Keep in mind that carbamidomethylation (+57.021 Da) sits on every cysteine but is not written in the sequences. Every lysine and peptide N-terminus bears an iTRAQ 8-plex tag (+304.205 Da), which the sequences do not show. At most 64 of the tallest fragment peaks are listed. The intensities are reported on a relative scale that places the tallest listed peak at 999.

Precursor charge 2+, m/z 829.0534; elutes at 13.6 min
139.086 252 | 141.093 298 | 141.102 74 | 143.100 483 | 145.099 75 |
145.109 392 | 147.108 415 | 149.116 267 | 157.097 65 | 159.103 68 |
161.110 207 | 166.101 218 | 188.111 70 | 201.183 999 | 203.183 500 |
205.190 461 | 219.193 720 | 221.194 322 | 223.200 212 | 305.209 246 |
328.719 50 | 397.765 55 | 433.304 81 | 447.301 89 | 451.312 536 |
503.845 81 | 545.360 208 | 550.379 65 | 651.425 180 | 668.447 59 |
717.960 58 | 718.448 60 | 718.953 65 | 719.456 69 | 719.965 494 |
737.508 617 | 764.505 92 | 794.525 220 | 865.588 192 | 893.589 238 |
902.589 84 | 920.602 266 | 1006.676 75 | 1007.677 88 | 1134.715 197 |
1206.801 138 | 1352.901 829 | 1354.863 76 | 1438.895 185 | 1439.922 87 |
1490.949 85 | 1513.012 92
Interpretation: KGVITVK
Reliability: 0.90
Modifications: only the fixed ones
Monoisotopic mass: 1656.1066 Da
Mass error: -8.7 ppm
Explained intensity: 28%
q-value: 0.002
Source protein: 60 kDa heat shock protein, mitochondrial (hsp60, E7D7N6)
Precursor neutral mass: 1656.092 Da
Order not fixed by the main ion series: none
Marked peaks: whole tag = 305.21, y1-H2O+ = 433.30, y1+ = 451.31, b4++ = 503.85, b5-H2O++ = 545.36, y2+ = 550.38, y3+ = 651.43, b1+ = 737.51, y4+ = 764.51, b2+ = 794.53, a3+ = 865.59, b3+ = 893.59, y6-H2O+ = 902.59, y6+ = 920.60, b4+ = 1006.68, b4+ isotope = 1007.68, b6+ = 1206.80

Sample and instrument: Digest: trypsin. Instrument for these spectra: Q Exactive.